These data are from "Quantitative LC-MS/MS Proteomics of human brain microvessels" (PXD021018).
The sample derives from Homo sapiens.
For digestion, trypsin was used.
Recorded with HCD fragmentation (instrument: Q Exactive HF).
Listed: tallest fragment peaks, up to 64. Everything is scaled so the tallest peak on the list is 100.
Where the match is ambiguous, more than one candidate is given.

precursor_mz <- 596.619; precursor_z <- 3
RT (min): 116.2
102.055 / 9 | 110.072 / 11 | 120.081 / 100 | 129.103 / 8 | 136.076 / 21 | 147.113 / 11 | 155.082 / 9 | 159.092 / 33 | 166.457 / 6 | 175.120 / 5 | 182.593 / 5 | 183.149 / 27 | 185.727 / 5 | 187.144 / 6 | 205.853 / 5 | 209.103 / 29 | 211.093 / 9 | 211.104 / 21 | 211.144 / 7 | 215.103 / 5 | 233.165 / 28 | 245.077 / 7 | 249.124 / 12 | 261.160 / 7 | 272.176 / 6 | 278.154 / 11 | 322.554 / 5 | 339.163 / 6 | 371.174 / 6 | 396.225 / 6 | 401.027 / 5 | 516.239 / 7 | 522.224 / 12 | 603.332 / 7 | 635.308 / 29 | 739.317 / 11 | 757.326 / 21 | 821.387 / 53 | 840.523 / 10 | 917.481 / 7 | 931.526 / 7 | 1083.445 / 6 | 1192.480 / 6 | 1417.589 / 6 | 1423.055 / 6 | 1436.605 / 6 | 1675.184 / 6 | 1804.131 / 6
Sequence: AHFGEGTGPIWLDEMK (90%)
PTMs: none | Calculated monoisotopic mass: 1786.8349 Da | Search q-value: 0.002 | Protein match: Scavenger receptor cysteine-rich type 1 protein M130 (CD163, Q86VB7) | Residues: 772-787 | Species: Homo sapiens
Fragment assignments:
102.055 / 9 [imm E] | 110.072 / 11 [imm H] | 120.081 / 100 [imm F] | 129.103 / 8 [y1-H2O] | 136.076 / 21 [?] | 147.113 / 11 [y1] | 155.082 / 9 [internal GP] | 159.092 / 33 [imm W] | 166.457 / 6 [?] | 175.120 / 5 [?] | 182.593 / 5 [?] | 183.149 / 27 [internal PI-CO] | 185.727 / 5 [?] | 187.144 / 6 [?] | 205.853 / 5 [?] | 209.103 / 29 [b2] | 211.093 / 9 [?] | 211.104 / 21 [?] | 211.144 / 7 [internal PI] | 215.103 / 5 [?] | 233.165 / 28 [?] | 245.077 / 7 [internal DE] | 249.124 / 12 [?] | 261.160 / 7 [?] | 272.176 / 6 [?] | 278.154 / 11 [y2] | 322.554 / 5 [?] | 339.163 / 6 [?] | 371.174 / 6 [?] | 396.225 / 6 [?] | 401.027 / 5 [?] | 516.239 / 7 [?] | 522.224 / 12 [y4] | 603.332 / 7 [?] | 635.308 / 29 [y5] | 739.317 / 11 [b8-H2O] | 757.326 / 21 [b8] | 821.387 / 53 [y6] | 840.523 / 10 [?] | 917.481 / 7 [?] | 931.526 / 7 [?] | 1083.445 / 6 [?] | 1192.480 / 6 [?] | 1417.589 / 6 [?] | 1423.055 / 6 [?] | 1436.605 / 6 [?] | 1675.184 / 6 [?] | 1804.131 / 6 [?]